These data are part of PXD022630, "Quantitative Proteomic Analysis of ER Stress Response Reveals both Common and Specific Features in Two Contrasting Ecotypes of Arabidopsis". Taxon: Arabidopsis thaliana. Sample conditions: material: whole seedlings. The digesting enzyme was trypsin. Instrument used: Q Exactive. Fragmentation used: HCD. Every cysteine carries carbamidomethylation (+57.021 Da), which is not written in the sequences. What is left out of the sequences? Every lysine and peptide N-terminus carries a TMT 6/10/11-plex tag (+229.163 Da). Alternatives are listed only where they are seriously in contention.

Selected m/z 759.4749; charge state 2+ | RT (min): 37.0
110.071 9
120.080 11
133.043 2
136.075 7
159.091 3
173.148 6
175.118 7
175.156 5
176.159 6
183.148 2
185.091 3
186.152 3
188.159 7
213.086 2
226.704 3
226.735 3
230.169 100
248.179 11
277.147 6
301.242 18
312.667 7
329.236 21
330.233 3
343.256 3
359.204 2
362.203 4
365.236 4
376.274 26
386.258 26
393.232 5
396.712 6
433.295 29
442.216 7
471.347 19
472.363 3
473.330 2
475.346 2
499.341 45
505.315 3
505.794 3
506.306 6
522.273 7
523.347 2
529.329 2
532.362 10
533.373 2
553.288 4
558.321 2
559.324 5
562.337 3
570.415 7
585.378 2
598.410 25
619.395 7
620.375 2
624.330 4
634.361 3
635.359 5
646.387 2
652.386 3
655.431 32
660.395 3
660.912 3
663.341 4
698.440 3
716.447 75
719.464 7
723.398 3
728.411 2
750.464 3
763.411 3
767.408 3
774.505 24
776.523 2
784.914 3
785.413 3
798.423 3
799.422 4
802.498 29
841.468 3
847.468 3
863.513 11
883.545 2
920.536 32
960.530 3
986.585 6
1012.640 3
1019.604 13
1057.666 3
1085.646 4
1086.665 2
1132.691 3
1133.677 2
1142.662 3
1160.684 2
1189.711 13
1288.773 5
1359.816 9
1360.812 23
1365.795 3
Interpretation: VGLVGFPSVGK - near certain
Modified residues: only the fixed ones
Elemental formula: C66[13C]8H122N14[15N]2O17
Theoretical neutral mass: 1516.9383 Da
Bonds covered: 10 of 10
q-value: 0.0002
Organism: Arabidopsis thaliana
Measured neutral mass: 1516.935 Da
Residues whose order the peaks leave open: none
Ion assignments: 376.274 = y1, 433.295 = y2, 532.362 = y3, 619.395 = y4, 716.447 = y5, 863.513 = y6, 920.536 = y7, 1019.604 = y8, 1132.691 = y9, 1189.711 = y10, 329.236 = b1, 386.258 = b2, 499.341 = b3, 598.410 = b4, 655.431 = b5, 802.498 = b6, 986.585 = b8, 1085.646 = b9, 1142.662 = b10, 698.440 = y5-H2O, 301.242 = a1, 471.347 = a3, 570.415 = a4, 774.505 = a6, 1057.666 = a9, 750.464 = p-H2O++, 185.091 = internal PS, 120.080 = F immonium, 230.169 = tag ion, 533.373 = y3 isotope, 1086.665 = b9 isotope, 1133.677 = y9 isotope